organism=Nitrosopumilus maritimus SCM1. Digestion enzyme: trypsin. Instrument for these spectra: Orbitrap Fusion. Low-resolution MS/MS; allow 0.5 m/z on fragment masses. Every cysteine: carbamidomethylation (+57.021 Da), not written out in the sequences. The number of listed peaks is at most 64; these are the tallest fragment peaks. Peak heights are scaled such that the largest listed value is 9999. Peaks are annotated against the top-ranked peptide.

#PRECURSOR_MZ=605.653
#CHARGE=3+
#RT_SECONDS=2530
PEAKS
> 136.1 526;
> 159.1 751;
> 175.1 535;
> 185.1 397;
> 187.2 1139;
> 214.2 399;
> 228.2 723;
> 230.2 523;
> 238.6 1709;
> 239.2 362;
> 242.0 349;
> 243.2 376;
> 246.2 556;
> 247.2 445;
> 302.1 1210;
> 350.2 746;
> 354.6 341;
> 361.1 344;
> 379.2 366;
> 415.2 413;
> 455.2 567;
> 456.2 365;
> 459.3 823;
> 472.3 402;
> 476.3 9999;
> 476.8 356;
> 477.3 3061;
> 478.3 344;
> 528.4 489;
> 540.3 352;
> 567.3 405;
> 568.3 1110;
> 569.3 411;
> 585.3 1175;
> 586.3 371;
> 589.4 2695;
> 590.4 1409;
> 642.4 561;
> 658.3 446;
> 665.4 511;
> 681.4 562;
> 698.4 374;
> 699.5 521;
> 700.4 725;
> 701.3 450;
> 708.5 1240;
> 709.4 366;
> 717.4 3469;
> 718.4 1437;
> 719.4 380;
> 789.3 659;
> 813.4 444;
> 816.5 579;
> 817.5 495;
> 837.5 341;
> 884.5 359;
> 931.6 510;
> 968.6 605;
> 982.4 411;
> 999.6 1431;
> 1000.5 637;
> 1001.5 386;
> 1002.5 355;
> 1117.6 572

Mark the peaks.
b2 at 159.1 | y1 at 175.1 | b3 at 230.2 | y4++ at 238.6 | y3 at 379.2 | y4-NH3 at 459.3 | b5 at 472.3 | y4 at 476.3 | b6-H2O at 567.3 | b6-NH3 at 568.3 | b6-NH3 isotope at 569.3 | b6 at 585.3 | b6 isotope at 586.3 | y5 at 589.4 | b7-NH3 at 681.4 | b7 at 698.4 | y6-NH3 at 700.4 | y6 at 717.4 | y6 isotope at 718.4 | b8 at 813.4 | y7 at 816.5 | b9 at 884.5 | y8 at 931.6 | b10 at 999.6 | b10 isotope at 1000.5 | y10 at 1117.6

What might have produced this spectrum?
SAAQNLLDADVQIPGFR
Estimated confidence: very strong
Other possibilities: none in contention

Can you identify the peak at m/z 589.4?
The peak at m/z 589.4 comes from y5, that is, the last 5 residues (IPGFR), charge 1+.

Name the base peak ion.
Peak at m/z 476.3, assigned y4: the last 4 residues (PGFR), charge 1+.